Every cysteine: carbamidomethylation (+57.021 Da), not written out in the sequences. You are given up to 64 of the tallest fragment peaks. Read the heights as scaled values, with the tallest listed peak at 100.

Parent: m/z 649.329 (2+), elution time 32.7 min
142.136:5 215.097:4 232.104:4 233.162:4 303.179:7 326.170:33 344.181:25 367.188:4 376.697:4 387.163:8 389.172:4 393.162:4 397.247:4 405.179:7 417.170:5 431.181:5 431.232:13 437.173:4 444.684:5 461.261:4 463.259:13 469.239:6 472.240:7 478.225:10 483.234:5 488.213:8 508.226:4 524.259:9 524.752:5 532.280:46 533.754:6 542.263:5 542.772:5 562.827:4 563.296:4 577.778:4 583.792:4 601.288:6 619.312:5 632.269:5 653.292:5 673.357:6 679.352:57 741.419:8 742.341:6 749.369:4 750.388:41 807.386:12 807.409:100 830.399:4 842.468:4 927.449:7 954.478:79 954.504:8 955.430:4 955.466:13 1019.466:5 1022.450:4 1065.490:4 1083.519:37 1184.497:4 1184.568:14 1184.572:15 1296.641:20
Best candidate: ITEFGAFTQQR (0.99)
Matched intensity: 62%
Bond coverage: 9 of 10
Protein: TonB-dependent receptor (CCNA_00214, A0A0H3C421)
Position in protein: 393-403
Organism: Caulobacter vibrioides
Peak annotations: 303.179 -> y2 | 431.232 -> y3 | 532.280 -> y4 | 679.352 -> y5 | 750.388 -> y6 | 807.409 -> y7 | 954.478 -> y8 | 1083.519 -> y9 | 542.263 -> y9^2 | 1184.568 -> y10 | 344.181 -> b3 | 619.312 -> b6 | 367.188 -> y6-NH3^2 | 533.754 -> y9-NH3^2 | 326.170 -> b3-H2O | 405.179 -> EFGA internal

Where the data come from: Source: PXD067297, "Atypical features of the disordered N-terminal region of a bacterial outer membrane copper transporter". The sample was sourced from Caulobacter vibrioides NA1000. Sample details: strain: NA1000; medium: PYE. Proteolysis was carried out with trypsin. Mass spectrometer: timsTOF Pro.